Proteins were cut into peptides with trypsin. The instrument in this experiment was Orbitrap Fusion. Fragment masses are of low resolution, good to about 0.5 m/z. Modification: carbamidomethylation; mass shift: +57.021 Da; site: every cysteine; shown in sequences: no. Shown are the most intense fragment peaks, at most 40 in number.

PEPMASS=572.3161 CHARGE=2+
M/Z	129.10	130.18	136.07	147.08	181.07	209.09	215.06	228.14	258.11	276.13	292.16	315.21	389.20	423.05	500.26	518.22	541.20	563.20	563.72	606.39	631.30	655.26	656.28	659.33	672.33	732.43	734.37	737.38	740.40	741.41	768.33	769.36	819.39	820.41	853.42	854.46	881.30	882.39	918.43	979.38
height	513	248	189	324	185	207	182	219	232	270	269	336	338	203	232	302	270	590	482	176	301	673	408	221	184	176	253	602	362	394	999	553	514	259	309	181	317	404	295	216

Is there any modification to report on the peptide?
No.

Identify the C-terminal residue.
K, that is, lysine.

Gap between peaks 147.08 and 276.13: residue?
The spacing comes out at 129.05. That corresponds to glutamate (E), residue mass 129.04.

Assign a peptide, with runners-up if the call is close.
QPVSTIELEK (confidence 0.99)

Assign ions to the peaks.
737.38 [b7-H2O], 563.20 [prec-H2O 2+], 819.39 [y7], 129.10 [y1-H2O], 389.20 [y3], 147.08 [y1], 518.22 [y4], 631.30 [y5], 918.43 [y8], 276.13 [y2], 820.41 [y7 iso1], 258.11 [y2-H2O], 500.26 [y4-H2O], 979.38 [b9-H2O], 209.09 [b2-NH3], 732.43 [y6]

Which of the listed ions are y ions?
y1, y2, y3, y4, y5, y6, y7 and y8.

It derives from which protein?
Biopolymer transport protein ExbD/TolR (Tery_4449, Q10WD8), residues 89 to 98.

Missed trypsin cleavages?
None.